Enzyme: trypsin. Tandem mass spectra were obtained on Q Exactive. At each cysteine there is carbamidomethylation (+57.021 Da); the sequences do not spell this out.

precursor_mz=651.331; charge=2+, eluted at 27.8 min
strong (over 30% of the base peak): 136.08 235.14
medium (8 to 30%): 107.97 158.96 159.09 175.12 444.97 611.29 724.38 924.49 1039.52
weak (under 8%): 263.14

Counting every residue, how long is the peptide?
10 amino acid residues.

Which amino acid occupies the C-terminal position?
Arginine [R].

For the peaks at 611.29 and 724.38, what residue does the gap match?
Delta = 113.09; match: leucine or isoleucine (L/I) (residue mass 113.08).

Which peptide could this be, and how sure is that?
VYDSLLWYSR (prob. 0.99)

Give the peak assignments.
y1 (175.12), y4 (611.29), y5 (724.38), y7 (924.49), y8 (1039.52), b2 (263.14), a2 (235.14), imm(Y) (136.08), imm(W) (159.09)

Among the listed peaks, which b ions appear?
b2.

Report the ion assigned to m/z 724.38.
At m/z 724.38: y5, corresponding to the last 5 residues (LWYSR), charge 1+.

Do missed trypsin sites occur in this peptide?
No site was missed.